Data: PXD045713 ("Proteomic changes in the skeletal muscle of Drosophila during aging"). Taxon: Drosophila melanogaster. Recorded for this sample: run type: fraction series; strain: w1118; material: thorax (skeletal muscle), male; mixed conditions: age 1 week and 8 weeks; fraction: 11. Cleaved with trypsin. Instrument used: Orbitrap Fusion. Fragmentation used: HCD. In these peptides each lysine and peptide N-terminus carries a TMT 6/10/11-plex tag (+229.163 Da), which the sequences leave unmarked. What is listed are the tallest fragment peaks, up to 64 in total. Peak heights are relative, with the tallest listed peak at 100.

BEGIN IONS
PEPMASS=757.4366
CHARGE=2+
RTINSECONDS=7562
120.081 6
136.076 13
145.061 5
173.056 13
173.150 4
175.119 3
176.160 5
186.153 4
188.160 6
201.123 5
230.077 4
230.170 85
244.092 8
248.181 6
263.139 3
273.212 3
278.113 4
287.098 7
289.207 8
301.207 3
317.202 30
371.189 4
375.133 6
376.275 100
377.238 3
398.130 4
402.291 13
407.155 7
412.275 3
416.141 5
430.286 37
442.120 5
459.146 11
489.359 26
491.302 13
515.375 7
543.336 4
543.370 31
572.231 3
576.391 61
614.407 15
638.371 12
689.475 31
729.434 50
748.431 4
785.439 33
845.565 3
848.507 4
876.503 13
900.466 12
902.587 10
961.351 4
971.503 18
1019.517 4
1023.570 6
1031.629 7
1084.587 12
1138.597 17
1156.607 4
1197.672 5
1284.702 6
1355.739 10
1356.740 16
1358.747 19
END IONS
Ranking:
  SLLADFFDK	0.99
Error: -0.5 ppm
Bonds covered: 8 of 8
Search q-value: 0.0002
Precursor neutral mass: 1512.859 Da
Order not fixed by the main ion series: none
Peak annotations: imm(F) (120.081), intact tag (230.170), a1 (289.207), b1 (317.202), y1 (376.275), a2 (402.291), b2-H2O (412.275), b2 (430.286), y2 (491.302), a3 (515.375), b3 (543.370), b4 (614.407), y3 (638.371), b5 (729.434), p-H2O++ (748.431), y4 (785.439), a6 (848.507), b6 (876.503), y5 (900.466), y6 (971.503), b7 (1023.570), y7 (1084.587), b8 (1138.597), y8 (1197.672)